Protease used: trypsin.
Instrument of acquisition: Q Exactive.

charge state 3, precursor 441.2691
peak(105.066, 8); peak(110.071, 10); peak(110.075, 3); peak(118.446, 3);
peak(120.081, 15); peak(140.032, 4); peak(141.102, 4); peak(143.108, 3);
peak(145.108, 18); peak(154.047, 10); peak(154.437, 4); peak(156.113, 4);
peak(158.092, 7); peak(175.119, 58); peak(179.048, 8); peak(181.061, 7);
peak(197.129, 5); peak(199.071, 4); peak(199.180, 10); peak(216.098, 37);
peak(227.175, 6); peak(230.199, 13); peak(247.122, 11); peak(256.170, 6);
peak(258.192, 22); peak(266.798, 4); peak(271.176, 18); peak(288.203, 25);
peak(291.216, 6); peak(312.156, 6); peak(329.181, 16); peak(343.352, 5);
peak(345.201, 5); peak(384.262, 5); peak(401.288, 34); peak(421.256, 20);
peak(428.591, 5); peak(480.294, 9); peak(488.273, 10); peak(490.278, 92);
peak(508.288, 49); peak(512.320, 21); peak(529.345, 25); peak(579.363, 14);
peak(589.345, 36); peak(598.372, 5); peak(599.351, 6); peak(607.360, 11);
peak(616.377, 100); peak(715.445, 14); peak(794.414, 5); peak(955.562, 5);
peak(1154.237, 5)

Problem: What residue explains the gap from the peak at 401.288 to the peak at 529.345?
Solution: Measured gap 128.057 versus residue mass 128.059: a match to glutamine (Q).

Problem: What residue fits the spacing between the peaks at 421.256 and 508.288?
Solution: The peaks are 87.032 apart, matching serine (S) with residue mass 87.032.

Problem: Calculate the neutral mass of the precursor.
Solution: Neutral mass: 1320.785 Da; formula: (m/z − 1.00728) × 3.

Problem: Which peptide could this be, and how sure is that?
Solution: (itraq4)-LYSVVSQLIR (near certain)

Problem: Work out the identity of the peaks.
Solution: 145.11 = whole tag, 158.09 = y1-NH3+, 175.12 = y1+, 199.18 = int LI-CO, 216.10 = int SQ, 227.18 = int LI, 230.20 = a1+, 258.19 = b1+, 271.18 = y2-NH3+, 288.20 = y2+, 329.18 = int SQL, 384.26 = y3-NH3+, 401.29 = y3+, 421.26 = b2+, 480.29 = a3+, 490.28 = b3-H2O+, 508.29 = b3+, 512.32 = y4-NH3+, 529.35 = y4+, 579.36 = a4+, 589.35 = b4-H2O+, 598.37 = y5-H2O+, 599.35 = y5-NH3+, 607.36 = b4+, 616.38 = y5+, 715.45 = y6+

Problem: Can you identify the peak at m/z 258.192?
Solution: m/z 258.192 is identified as b1+, representing the first residue (L), charge 1+.

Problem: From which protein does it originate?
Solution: Ubiquitin carboxyl-terminal hydrolase 9X (Usp9x, P70398), residues 2228 to 2237.